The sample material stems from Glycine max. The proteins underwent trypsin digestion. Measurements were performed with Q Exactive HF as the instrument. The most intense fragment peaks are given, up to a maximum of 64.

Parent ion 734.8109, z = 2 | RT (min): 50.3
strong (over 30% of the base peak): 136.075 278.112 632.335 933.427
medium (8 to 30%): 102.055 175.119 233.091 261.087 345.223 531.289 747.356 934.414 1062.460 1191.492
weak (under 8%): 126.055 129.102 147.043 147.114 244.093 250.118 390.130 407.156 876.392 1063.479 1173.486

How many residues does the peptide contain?
Number of residues: 13.

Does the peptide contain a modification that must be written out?
Nope.

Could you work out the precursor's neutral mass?
It is 1467.607 Da, since (m/z − 1.00728) × 2 gives that value.

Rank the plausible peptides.
  YNEEGEDTGEGLR - very high

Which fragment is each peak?
imm E: 102.06
imm Y: 136.08
y1: 175.12
NE internal: 244.09
a2: 250.12
b2-NH3: 261.09
b2: 278.11
y3: 345.22
b3-NH3: 390.13
b3: 407.16
y5: 531.29
y6: 632.34
y7: 747.36
y8: 876.39
y9: 933.43
y10: 1062.46
y11-H2O: 1173.49
y11: 1191.49

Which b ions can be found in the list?
b2 and b3.